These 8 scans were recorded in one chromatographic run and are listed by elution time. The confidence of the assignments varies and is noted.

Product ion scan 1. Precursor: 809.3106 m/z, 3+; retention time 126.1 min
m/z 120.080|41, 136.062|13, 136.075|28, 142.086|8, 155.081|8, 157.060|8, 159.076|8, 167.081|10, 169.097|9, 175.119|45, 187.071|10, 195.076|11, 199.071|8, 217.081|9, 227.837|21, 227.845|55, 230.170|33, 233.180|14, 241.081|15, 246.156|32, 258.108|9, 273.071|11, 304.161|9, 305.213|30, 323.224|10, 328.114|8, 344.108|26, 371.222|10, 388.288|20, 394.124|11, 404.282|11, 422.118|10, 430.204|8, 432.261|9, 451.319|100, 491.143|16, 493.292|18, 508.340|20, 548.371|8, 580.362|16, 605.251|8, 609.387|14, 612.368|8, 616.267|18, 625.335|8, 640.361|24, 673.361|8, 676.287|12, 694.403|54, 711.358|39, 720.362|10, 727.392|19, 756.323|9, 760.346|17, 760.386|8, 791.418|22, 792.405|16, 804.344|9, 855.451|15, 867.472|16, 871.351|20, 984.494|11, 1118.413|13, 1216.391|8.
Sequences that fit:
#1 [TMTpro]-TSFSQEQSC[Carbamidomethyl]DS[Phospho]AGEGS[Phospho]ER	85%
#2 [TMTpro]-TSFSQEQS[Phospho]C[Carbamidomethyl]DSAGEGS[Phospho]ER	10%
Too few site-determining ions to place the modification firmly.
Neutral mass: 2424.910 Da
Peak identities (best match): imm. F 120.080, y1 175.119, y2 304.161, intact tag 305.213, y4-H3PO4 430.204, b2 493.292, a3 612.368, y6-H3PO4 616.267, b3 640.361, b4 727.392, b5 855.451, b6 984.494, y11-H3PO4 1216.391

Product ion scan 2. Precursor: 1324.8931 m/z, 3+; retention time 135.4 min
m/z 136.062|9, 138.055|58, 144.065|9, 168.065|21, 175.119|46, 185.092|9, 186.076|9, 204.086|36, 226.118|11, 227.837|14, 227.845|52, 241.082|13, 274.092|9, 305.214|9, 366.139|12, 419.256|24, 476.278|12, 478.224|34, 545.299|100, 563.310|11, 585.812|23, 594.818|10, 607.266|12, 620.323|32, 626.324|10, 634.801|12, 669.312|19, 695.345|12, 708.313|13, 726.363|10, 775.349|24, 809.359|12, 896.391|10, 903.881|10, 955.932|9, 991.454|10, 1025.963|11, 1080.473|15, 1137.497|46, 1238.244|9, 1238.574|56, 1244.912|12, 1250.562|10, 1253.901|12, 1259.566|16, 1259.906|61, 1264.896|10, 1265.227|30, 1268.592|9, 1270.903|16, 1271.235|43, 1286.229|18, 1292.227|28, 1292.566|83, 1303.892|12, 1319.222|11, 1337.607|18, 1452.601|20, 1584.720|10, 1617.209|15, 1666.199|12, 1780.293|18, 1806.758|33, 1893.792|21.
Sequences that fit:
#1 [TMTpro]-NGS[Phospho]PSLGRDS[Phospho]PDTM[Oxidation]LASPQEEGEGPSSTTESSER	55%
#2 [TMTpro]-NGSPS[Phospho]LGRDS[Phospho]PDTM[Oxidation]LASPQEEGEGPSSTTESSER	45%
Too few site-determining ions to place the modification firmly.
Neutral mass: 3971.657 Da
Peak identities (best match): y1 175.119, int. PS 185.092, int. PQ 226.118, intact tag 305.214, b1 419.256, b2 476.278, y4 478.224, b3-H3PO4 545.299, b9-H3PO4²⁺ 585.812, y5 607.266, int. PSLGRD 626.324, b9²⁺ 634.801, b10-H3PO4²⁺ 669.312, y6 708.313, b12-H3PO4²⁺ 775.349, y7 809.359, y8 896.391, y17²⁺ 903.881, b15-H3PO4²⁺ 955.932, b16-H3PO4²⁺ 991.454, y10 1080.473, y11 1137.497, b9 1268.592, parent-H3PO4³⁺ 1292.227, parent-H3PO4³⁺+i 1292.566, parent-NH3³⁺ 1319.222, b10-H3PO4 1337.607, y14 1452.601, y17 1806.758, y18 1893.792

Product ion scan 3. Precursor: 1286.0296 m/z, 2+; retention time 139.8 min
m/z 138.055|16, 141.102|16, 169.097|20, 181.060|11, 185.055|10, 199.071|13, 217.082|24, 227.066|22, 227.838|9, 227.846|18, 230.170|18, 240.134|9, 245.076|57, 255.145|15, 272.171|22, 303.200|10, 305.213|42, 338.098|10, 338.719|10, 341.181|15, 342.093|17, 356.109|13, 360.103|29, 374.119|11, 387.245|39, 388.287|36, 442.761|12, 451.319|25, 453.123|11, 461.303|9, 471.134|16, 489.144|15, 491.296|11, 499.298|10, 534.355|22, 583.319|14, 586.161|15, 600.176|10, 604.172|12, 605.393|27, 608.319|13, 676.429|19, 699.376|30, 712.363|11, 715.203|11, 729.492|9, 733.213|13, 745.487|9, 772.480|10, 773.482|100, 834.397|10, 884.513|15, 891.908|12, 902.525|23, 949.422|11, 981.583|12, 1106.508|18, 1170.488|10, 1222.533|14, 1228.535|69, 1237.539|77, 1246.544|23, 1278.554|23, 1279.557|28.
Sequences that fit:
#1 [TMTpro]-SSES[Phospho]SC[Carbamidomethyl]GVDGDYEDAELNPR	55%
#2 [TMTpro]-SSESS[Phospho]C[Carbamidomethyl]GVDGDYEDAELNPR	30%
#3 anything else	15%
Too few site-determining ions to place the modification firmly.
Neutral mass: 2570.045 Da
Peak identities (best match): y2-NH3 255.145, y2 272.171, intact tag 305.213, y4 499.298, b3 608.319, y6 699.376, y9 1106.508, y11 1278.554, y11+i 1279.557

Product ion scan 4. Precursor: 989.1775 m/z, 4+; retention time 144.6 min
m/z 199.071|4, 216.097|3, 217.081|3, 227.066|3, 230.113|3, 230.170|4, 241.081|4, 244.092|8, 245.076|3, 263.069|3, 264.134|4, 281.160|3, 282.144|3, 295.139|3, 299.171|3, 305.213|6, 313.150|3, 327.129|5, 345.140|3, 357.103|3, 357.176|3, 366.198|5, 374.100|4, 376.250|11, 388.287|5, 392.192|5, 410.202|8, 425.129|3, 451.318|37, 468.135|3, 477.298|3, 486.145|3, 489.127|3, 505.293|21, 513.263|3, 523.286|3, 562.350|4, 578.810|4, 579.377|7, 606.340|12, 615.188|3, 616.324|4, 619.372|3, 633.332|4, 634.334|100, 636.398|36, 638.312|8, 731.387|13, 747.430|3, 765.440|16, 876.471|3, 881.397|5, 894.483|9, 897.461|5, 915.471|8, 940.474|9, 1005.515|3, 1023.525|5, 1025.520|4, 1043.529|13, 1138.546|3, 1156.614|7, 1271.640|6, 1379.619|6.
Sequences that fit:
#1 [TMTpro]-AEEPPSQLDQDTQVQDM[Oxidation]DEGS[Phospho]DDEEEGQK[TMTpro]	90%
#2 [TMTpro]-AEEPPSQLDQDT[Phospho]QVQDM[Oxidation]DEGSDDEEEGQK[TMTpro]	10%
Too few site-determining ions to place the modification firmly.
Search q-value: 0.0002; Neutral mass: 3952.681 Da
Peak identities (best match): int. DT-H2O 199.071, int. SQ 216.097, int. DT 217.081, int. DE-H2O 227.066, int. TQ 230.113, int. DQ 244.092, int. DE 245.076, int. DM[Oxidation] 263.069, int. PPS-H2O 264.134, int. PPS 282.144, int. PSQ-H2O 295.139, intact tag 305.213, int. PSQ 313.150, int. QDT-H2O 327.129, int. QDT 345.140, int. QLD 357.176, b1 376.250, int. PPSQ 410.202, y1 451.318, a2 477.298, b2 505.293, int. PPSQL 523.286, y2-NH3 562.350, y2 579.377, a3 606.340, b3-H2O 616.324, y3-NH3 619.372, b3 634.334, y3 636.398, int. PPSQLD 638.312, b4 731.387, y4-H2O 747.430, y4 765.440, y5-H2O 876.471, y5 894.483, b6-H2O 897.461, b6 915.471, y6-H2O 1005.515, y6 1023.525, b7-H2O 1025.520, b7 1043.529, y7 1138.546, b8 1156.614, b9 1271.640, y10-H3PO4 1379.619

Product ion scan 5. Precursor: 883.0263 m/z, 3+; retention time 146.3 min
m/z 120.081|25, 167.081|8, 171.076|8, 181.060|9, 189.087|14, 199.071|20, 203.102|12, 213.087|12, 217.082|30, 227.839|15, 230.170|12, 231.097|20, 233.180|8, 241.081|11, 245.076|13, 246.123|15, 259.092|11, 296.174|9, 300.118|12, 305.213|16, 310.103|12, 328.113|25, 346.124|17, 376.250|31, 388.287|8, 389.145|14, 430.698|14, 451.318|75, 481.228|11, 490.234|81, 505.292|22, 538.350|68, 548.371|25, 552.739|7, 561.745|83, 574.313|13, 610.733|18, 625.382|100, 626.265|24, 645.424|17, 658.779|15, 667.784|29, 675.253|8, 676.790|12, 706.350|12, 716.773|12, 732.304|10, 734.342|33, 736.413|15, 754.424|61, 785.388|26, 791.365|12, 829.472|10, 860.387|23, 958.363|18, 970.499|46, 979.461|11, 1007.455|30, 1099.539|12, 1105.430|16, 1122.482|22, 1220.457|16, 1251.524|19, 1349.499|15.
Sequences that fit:
#1 [TMTpro]-AES[Phospho]C[Carbamidomethyl]GS[Phospho]FDETESEESSK[TMTpro]	99%
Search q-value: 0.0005; Neutral mass: 2646.057 Da
Peak identities: imm. F 120.081, int. ES-CO 189.087, int. ES-H2O 199.071, int. ET-CO 203.102, int. ET-H2O 213.087, int. ES 217.082, int. ET 231.097, int. EE-H2O 241.081, int. DE 245.076, int. EE 259.092, intact tag 305.213, int. DET-H2O 328.113, int. DET 346.124, b1 376.250, y1 451.318, b2 505.292, y2 538.350, b3-H3PO4 574.313, y3 625.382, b4-H3PO4 734.342, y4-H2O 736.413, y4 754.424, b5-H3PO4 791.365, b6-H3PO4 958.363, y6 970.499, y7 1099.539, b7-H3PO4 1105.430, b8-H3PO4 1220.457, b9-H3PO4 1349.499

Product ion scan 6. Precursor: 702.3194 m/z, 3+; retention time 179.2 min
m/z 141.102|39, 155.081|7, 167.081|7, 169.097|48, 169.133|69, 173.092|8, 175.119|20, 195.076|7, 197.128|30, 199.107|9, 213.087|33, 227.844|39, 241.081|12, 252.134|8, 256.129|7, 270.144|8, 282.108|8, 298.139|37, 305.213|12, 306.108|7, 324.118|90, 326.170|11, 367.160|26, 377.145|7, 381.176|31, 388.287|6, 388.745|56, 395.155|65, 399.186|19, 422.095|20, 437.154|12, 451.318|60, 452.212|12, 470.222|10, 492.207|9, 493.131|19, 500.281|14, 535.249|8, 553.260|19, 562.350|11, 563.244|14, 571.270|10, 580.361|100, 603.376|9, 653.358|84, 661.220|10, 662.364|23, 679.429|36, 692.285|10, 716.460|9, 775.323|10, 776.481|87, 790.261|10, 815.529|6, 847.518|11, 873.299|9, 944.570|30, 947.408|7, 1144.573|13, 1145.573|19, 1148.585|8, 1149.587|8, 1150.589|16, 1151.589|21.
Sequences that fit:
#1 [Acetyl]-S[Phospho]ET[Phospho]APAETATPAPVEK[TMTpro]	98%
Neutral mass: 2103.936 Da
Peak identities: b2-H3PO4 241.081, int. ATP-H2O 252.134, int. ATP 270.144, int. PAE 298.139, intact tag 305.213, int. PVE 326.170, y4²⁺ 388.745, int. PAET 399.186, b3-H3PO4 422.095, y1 451.318, int. PAETA 470.222, b4-H3PO4 493.131, y2-H2O 562.350, int. PAETAT 571.270, y2 580.361, b6-H3PO4 661.220, y3 679.429, y4 776.481, b7-H3PO4 790.261, y5 847.518, y6 944.570

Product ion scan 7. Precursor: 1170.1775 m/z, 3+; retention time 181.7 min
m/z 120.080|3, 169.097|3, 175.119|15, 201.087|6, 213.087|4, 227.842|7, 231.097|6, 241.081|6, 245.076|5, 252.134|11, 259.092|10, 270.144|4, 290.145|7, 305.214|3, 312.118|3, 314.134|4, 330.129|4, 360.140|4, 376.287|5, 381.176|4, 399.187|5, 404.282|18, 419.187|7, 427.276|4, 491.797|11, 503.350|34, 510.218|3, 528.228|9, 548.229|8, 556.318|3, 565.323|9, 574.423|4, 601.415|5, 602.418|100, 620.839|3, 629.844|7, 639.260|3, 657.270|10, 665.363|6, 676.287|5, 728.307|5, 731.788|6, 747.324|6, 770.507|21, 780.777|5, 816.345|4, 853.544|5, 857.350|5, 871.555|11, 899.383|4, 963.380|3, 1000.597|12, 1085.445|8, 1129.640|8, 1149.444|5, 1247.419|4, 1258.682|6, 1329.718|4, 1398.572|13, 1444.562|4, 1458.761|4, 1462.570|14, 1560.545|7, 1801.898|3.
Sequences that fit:
#1 [TMTpro]-VVVPATEEEAEVDEFPTDGEM[Oxidation]S[Phospho]AQEEDR	99%
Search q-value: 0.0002; Neutral mass: 3507.511 Da
Peak identities: imm. F 120.080, int. PA 169.097, y1 175.119, int. EA 201.087, int. TE-H2O 213.087, int. TE 231.097, int. EE-H2O 241.081, int. DE 245.076, int. PAT-H2O 252.134, int. EE 259.092, int. PAT 270.144, y2 290.145, intact tag 305.214, int. EEA-H2O 312.118, int. PTD 314.134, int. EEA 330.129, int. TEE 360.140, a1 376.287, int. PATE 399.187, b1 404.282, y3 419.187, b2 503.350, int. PATEE 528.228, y4 548.229, a3 574.423, b3 602.418, int. PATEEE 657.270, y5 676.287, y13-H3PO4²⁺ 731.788, y6 747.324, b5 770.507, y13²⁺ 780.777, y7-H3PO4 816.345, b6-H2O 853.544, b6 871.555, y8-H3PO4 963.380, b7 1000.597, b8 1129.640, y10-H3PO4 1149.444, y10 1247.419, b9 1258.682, b10 1329.718, b11 1458.761, y13-H3PO4 1462.570, y13 1560.545, b14 1801.898

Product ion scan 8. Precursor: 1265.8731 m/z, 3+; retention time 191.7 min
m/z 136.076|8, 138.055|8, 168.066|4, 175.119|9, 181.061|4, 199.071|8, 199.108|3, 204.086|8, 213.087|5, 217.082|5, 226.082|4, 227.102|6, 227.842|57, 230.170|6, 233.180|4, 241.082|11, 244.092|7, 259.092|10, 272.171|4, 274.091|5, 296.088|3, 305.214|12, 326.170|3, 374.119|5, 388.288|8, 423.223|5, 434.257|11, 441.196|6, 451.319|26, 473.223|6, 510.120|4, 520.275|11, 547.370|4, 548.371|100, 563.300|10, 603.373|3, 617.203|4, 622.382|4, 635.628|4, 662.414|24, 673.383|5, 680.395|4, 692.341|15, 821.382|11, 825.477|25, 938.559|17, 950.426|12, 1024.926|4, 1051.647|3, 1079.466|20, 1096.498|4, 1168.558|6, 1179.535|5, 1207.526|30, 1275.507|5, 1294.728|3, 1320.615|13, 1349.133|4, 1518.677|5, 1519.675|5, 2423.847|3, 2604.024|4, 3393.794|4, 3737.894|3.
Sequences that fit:
#1 [TMTpro]-EEEEEEQIS[Phospho]ESES[Phospho]EDEENEIIYNPK[TMTpro]	35%
#2 [TMTpro]-EEEEEEQIS[Phospho]ES[Phospho]ESEDEENEIIYNPK[TMTpro]	35%
#3 [TMTpro]-EEEEEEQISES[Phospho]ES[Phospho]EDEENEIIYNPK[TMTpro]	25%
Too few site-determining ions to place the modification firmly.
Neutral mass: 3794.597 Da
Peak identities (best match): imm. Y 136.076, int. ES-H2O 199.071, int. ES 217.082, int. EN-H2O 226.082, int. EE-H2O 241.082, int. EN 244.092, int. EE 259.092, intact tag 305.214, int. EDE 374.119, b1 434.257, y1 451.319, y2 548.371, b2 563.300, y3 662.414, b3 692.341, b4 821.382, y4 825.477, y5 938.559, b5 950.426, y6 1051.647, b6 1079.466, a7 1179.535, b7 1207.526, y8 1294.728, b8 1320.615, b10-H3PO4 1518.677, b10-H3PO4+i 1519.675

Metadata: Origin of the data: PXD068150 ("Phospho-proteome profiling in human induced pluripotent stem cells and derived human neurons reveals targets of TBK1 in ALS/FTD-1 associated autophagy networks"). The origin of the sample is Homo sapiens. Protein cleavage by trypsin. Fragmentation used: HCD.